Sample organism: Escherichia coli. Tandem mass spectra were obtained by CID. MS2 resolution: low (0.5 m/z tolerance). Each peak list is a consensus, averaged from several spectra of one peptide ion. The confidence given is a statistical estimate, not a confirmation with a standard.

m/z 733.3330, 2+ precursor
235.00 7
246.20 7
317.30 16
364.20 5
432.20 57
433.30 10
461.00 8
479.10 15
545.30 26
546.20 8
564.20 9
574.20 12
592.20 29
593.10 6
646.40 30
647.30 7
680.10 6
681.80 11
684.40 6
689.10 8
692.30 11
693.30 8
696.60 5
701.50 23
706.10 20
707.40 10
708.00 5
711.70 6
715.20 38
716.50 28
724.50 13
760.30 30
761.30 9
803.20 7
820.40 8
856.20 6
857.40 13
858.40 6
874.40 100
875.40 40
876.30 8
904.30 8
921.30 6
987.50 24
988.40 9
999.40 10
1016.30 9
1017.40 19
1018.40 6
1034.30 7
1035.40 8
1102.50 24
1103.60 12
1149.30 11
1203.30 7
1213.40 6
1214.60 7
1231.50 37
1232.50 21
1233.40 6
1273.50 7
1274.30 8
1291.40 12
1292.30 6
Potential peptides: {"SM[Oxidation]EDINNTIDAAR": "99%"}
Modifications: oxidation on M2
Chemical formula: C57H96N18O25S
Monoisotopic mass: 1464.6515 Da
Matched intensity: 76%
Bonds covered: 11 of 12
Protein's organism: Escherichia coli
Assignments:
235.00 7 b2
246.20 7 y2
317.30 16 y3
364.20 5 b3
432.20 57 y4
433.30 10 y4 isotope
461.00 8 b4-H2O
479.10 15 b4
545.30 26 y5
546.20 8 y5 isotope
564.20 9 a5
574.20 12 b5-H2O
592.20 29 b5
593.10 6 b5 isotope
646.40 30 y6
647.30 7 y6 isotope
680.10 6 none
681.80 11 none
684.40 6 none
689.10 8 none
692.30 11 none
693.30 8 none
696.60 5 none
701.50 23 none
706.10 20 b6
707.40 10 none
708.00 5 none
711.70 6 none
715.20 38 none
716.50 28 none
724.50 13 precursor-H2O 2+
760.30 30 y7
761.30 9 y7 isotope
803.20 7 b7-NH3
820.40 8 b7
856.20 6 none
857.40 13 y8-NH3
858.40 6 y8-NH3 isotope
874.40 100 y8
875.40 40 y8 isotope
876.30 8 none
904.30 8 b8-NH3
921.30 6 b8
987.50 24 y9
988.40 9 y9 isotope
999.40 10 none
1016.30 9 none
1017.40 19 b9-NH3
1018.40 6 b9-NH3 isotope
1034.30 7 b9
1035.40 8 none
1102.50 24 y10
1103.60 12 y10 isotope
1149.30 11 b10
1203.30 7 none
1213.40 6 none
1214.60 7 y11-NH3
1231.50 37 y11
1232.50 21 y11 isotope
1233.40 6 none
1273.50 7 b12-H2O
1274.30 8 none
1291.40 12 b12
1292.30 6 b12 isotope